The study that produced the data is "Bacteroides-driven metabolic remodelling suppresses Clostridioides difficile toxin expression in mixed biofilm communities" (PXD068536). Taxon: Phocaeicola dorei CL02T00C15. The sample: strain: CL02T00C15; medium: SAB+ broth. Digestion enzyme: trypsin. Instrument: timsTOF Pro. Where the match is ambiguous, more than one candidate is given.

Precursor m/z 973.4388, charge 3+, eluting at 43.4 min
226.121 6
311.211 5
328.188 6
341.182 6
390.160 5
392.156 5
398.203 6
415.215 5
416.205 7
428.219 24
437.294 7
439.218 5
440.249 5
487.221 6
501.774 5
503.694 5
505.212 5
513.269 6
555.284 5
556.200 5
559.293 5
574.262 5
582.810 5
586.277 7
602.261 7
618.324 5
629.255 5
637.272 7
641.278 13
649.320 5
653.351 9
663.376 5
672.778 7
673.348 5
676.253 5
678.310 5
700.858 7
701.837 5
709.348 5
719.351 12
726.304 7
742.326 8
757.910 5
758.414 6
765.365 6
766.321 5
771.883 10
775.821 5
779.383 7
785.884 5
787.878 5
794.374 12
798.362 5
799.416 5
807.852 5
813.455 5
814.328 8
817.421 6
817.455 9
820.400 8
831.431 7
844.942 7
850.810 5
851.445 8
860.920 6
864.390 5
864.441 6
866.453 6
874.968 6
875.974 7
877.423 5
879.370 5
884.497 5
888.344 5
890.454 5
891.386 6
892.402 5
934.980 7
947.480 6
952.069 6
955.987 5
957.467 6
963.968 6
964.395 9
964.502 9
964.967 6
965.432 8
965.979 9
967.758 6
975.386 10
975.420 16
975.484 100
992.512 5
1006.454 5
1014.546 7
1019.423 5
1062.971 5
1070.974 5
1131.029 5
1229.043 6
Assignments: 678.31 = y5+, 779.38 = y6+, 787.88 = y13++, 1131.03 = y20++, 392.16 = b3+, 637.27 = b11++, 672.78 = b12++, 1229.04 = b22++, 574.26 = y4-NH3+, 891.39 = y7-NH3+, 967.76 = precursor-NH3+++
Peptide call: NNYEHENMVAAAVITDTHETSEWTR
Confidence in the match: good, 90%
Mods: none
Calculated monoisotopic mass: 2917.2937 Da
Precursor mass error: +0.3 ppm
Intensity explained: 9%
Cleavages seen: 7 of 24
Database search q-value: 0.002
Residues the ladder does not order: N1-Y3, E4-H5, E6-A11, V13-E19, S21-E22, W23-R25